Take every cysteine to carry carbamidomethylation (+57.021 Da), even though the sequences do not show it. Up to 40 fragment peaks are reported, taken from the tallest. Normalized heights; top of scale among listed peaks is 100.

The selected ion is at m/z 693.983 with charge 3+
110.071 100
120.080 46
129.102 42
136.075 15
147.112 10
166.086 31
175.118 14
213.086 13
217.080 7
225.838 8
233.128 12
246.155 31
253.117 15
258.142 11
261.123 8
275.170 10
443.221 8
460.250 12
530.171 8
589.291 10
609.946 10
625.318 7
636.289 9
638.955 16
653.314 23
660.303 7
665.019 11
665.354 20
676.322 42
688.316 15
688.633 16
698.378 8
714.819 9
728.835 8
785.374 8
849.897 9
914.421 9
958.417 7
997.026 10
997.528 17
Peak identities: 166.086: y1 +F, 253.117: y2 +S, 653.314: b5, 660.303: b10++, 728.835: b11++ +H, 785.374: b12++ +I, 849.897: b13++ +E, 914.421: b14++ +E, 636.289: b5-NH3, 625.318: a5, 217.080: internal-ES, 233.128: internal-PY-CO, 261.123: internal-PY, 110.071: Imm-H, 120.080: Imm-F, 136.075: Imm-Y
Candidate peptides:
1) KICNHPYMFQHIEESF - 90%
Share of listed intensity explained: 47%
Precursor neutral mass: 2078.927 Da
Termini: one end was not made by the enzyme
Order not shown by the fragments: K1-H5, P6-Q10

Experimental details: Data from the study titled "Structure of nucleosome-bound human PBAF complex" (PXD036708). The sample under study is from Homo sapiens. Recorded for this sample: strain: Expi293F; material: purified recombinant PBAF complex bound to acetylated nucleosome; treatment: DSS cross-linking with ADP-BeF3. Proteins were digested with trypsin. Mass spectrometer Q Exactive, fragmentation HCD.